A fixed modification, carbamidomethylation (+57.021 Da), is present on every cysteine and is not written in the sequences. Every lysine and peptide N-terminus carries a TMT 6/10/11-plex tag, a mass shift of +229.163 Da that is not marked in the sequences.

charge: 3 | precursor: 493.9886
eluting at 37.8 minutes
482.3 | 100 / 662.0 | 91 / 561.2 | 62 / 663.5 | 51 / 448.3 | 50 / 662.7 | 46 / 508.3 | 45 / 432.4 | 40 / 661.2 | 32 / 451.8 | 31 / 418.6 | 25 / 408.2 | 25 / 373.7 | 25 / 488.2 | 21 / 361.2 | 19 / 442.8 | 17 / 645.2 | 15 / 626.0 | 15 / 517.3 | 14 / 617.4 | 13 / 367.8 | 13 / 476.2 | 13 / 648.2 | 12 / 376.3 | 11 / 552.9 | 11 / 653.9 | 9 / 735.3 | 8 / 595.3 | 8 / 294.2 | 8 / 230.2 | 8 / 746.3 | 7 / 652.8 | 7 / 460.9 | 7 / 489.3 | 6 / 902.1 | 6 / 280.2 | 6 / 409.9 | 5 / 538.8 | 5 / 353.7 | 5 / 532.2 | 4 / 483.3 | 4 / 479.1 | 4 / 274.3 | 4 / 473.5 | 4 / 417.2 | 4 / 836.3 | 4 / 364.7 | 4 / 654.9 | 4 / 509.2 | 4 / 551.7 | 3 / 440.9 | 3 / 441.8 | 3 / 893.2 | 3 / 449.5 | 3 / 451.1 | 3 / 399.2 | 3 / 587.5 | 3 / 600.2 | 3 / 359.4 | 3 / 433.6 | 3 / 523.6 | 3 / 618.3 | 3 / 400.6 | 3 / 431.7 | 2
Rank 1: KFIDAAK [favoured] / KFLDAAK [outside chance]
I/L variants: identical fragment masses.
Annotated peaks, taking the likeliest candidate: 482.3 (b4(2+)); 508.3 (b5-18(2+)); 373.7 (y5(2+)); 488.2 (p-18(3+)); 517.3 (b5(2+)); 367.8 (b2(2+)); 376.3 (y1); 552.9 (b6(2+)); 587.5 (b1)

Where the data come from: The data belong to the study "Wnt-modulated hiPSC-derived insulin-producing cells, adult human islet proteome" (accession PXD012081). The sample is from Homo sapiens. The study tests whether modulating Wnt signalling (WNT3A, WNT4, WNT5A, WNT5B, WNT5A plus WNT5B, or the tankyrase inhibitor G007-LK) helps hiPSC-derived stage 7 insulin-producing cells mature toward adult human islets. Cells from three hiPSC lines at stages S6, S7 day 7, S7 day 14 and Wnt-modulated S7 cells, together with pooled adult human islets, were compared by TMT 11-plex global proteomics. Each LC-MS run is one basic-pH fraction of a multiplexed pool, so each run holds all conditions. Sample conditions: run type: fraction series; material: hiPSC-derived pancreatic endocrine cells and adult pancreatic islets (mixed in TMT pool); extract: basic pH reversed-phase peptide fraction. Enzyme used for proteolysis: trypsin. The measurements used Orbitrap Fusion as the mass spectrometer and CID for fragmentation. Low-resolution MS/MS; allow 0.5 m/z on fragment masses.